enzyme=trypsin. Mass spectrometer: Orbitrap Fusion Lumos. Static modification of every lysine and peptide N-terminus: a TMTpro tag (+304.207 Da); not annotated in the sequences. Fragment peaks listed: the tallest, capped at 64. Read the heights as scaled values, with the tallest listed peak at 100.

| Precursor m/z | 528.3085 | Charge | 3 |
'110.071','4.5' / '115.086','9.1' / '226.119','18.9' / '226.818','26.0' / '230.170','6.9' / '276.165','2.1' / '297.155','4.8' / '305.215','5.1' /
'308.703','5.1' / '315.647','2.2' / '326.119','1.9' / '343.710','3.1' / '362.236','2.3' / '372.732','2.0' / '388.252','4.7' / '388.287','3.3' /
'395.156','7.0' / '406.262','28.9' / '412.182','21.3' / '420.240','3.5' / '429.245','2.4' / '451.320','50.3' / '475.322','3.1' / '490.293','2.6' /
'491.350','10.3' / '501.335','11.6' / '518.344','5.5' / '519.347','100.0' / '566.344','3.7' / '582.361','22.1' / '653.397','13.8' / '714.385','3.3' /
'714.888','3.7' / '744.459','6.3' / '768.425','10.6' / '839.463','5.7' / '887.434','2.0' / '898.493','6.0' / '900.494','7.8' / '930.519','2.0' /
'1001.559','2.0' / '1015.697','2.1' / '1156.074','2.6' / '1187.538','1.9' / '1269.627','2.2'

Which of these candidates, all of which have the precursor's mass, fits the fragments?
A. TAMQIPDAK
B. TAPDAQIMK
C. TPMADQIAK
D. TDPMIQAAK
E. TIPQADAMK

Option: E; peptide: TIPQADAMK. b and y ion matches: 2 for A, 4 for B, 2 for C, 2 for D and 10 for E.

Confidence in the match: 0.99
Ions assigned: 519.347 -> b2+; 451.320 -> y1+; 406.262 -> b1+; 582.361 -> y2+; 412.182 -> int. PQAD; 226.119 -> int. PQ; 653.397 -> y3+; 501.335 -> b2-H2O+; 768.425 -> y4+; 491.350 -> a2+; 744.459 -> b4+; 839.463 -> y5+; 305.215 -> tag ion; 297.155 -> int. PQA; 1001.559 -> b7+; 930.519 -> b6+